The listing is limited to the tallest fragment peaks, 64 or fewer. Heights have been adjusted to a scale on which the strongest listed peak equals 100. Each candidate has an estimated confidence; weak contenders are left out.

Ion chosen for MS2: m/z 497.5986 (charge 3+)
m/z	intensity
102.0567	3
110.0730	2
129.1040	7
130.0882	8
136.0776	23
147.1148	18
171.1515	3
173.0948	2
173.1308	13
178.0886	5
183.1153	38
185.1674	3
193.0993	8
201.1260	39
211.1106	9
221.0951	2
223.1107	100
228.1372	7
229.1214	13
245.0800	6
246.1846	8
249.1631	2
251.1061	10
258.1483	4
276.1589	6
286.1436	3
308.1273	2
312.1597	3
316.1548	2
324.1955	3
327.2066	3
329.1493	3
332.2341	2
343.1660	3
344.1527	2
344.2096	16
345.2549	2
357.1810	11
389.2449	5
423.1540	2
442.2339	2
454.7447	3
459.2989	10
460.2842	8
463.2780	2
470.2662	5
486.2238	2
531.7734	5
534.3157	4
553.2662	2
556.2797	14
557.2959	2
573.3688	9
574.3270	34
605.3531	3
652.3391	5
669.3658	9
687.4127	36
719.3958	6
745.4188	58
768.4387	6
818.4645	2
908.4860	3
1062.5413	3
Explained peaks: 147.1148 [y1 +K]; 332.2341 [y2 +K(cam)]; 463.2780 [y3 +M]; 534.3157 [y4 +A]; 605.3531 [y5 +A]; 719.3958 [y6 +N]; 818.4645 [y7 +V]; 1062.5413 [y9 +DE]; 531.7734 [y9^2+]; 229.1214 [b2 +EV]; 129.1040 [y1-H2O]; 130.0882 [y1-NH3]; 211.1106 [b2-H2O]; 312.1597 [b3-H2O]; 102.0567 [a1]; 201.1260 [a2]
Peptide call: EVTVDEVNAAMK(cam)K (85%)
Molecular formula: C62H107N17O23S
Mass error: +19.6 ppm
Intensity explained: 20%
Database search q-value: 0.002
Order not fixed by the main ion series: E1-V2, T3-V4, D5-E6

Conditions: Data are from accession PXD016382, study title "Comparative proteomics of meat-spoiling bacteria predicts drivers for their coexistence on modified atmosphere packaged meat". Sample details: material: bacterial cells; medium: meat simulation medium; time: exponential growth phase. Digestion enzyme: trypsin. The peptide ions were fragmented by HCD; the mass spectrometer was Q Exactive HF-X.